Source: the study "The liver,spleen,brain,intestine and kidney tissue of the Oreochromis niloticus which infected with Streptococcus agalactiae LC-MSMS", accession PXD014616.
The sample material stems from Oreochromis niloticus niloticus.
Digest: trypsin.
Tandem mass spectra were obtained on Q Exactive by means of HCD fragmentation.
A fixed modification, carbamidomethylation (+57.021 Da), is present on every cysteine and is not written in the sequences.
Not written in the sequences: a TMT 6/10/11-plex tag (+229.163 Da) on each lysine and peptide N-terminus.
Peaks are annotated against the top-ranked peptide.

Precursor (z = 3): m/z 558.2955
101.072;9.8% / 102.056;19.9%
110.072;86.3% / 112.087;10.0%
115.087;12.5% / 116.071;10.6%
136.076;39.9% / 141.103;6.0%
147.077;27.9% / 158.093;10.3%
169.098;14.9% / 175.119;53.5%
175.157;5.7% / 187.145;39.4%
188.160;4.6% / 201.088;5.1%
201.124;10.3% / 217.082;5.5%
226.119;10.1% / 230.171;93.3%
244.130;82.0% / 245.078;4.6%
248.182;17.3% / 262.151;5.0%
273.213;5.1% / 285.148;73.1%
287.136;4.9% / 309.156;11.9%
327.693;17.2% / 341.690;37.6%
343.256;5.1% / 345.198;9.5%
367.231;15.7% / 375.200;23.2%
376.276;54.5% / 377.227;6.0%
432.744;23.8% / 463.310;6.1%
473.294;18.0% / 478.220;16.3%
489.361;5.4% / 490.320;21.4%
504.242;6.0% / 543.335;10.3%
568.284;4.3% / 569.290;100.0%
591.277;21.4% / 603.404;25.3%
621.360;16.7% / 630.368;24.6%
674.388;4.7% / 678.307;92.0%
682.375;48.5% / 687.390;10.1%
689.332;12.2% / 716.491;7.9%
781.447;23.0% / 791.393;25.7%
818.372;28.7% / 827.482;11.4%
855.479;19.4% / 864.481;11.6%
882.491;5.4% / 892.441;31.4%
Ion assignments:
imm E: 102.056
imm H: 110.072
imm R-NH3: 112.087
y1-NH3: 158.093
y1: 175.119
internal EA: 201.088
internal VT: 201.124
internal SE: 217.082
intact tag: 230.171
b3++: 285.148
y2-NH3: 287.136
b4++: 341.690
b1: 367.231
y3: 375.200
b6-H2O++: 432.744
y4: 504.242
b3: 569.290
y5: 591.277
y6: 678.307
b4: 682.375
b5: 781.447
y7: 791.393
b6-H2O: 864.481
b6: 882.491
y8: 892.441
Sequence: HSDLVTISSEAER - very strong
Calculated monoisotopic mass: 1671.8631 Da | Error: +1.0 ppm | Explained intensity: 57% | Cleavages seen: 10 of 12 | From protein: Mannose receptor, C type 1b (LOC100710283, I3JRP8) | Protein positions: 803-815 | Taxon: Oreochromis niloticus | Neutral mass: 1671.865 Da | Order not fixed by the main ion series: S2-D3, A11-E12